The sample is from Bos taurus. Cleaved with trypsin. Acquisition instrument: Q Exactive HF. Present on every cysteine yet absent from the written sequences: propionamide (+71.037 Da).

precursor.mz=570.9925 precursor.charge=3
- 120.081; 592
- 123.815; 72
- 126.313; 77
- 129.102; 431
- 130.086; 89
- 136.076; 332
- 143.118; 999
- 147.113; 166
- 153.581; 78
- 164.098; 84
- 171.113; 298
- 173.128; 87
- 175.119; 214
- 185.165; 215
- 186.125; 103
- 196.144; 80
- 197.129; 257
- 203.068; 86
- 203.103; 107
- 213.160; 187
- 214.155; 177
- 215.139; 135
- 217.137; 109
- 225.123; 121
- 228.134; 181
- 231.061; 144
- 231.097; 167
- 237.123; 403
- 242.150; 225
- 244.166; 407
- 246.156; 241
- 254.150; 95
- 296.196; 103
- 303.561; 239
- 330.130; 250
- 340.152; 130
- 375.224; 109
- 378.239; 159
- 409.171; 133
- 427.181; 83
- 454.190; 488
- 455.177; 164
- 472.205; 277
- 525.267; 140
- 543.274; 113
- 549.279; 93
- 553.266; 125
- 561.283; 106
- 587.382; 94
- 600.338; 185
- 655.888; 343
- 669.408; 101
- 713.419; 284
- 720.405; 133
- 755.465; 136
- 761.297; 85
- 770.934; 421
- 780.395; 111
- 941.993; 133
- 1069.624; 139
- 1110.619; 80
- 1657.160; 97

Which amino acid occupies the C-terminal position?
Residue: lysine (K).

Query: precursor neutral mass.
Evaluating 3 × (m/z − 1.00728) gives 1709.956 Da.

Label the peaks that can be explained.
y1 +K at 147.113 | y2 +P at 244.166 | y5 +IEN at 600.338 | y6 +L at 713.419 | y9 +DKI at 1069.624 | y12(2+) +GAL at 655.888 | y13(2+) +E at 720.405 | y14(2+) +T at 770.934 | b2 +GI at 171.113 | y1-H2O at 129.102 | y1-NH3 at 130.086 | b3-H2O at 254.150 | a2 at 143.118 | internal-GAL at 242.150

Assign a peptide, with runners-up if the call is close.
GITEGALDKILIENPK
Estimated probability: 99%

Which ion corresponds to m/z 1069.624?
Assignment for m/z 1069.624: y9, i.e. the last 9 residues (DKILIENPK), charge 1+.

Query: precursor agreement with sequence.
Calculation gives m/z 570.9927, hence an error of -0.4 ppm.

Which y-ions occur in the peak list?
y1, y2, y5, y6, y9, y12, y13 and y14.

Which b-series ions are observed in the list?
b2.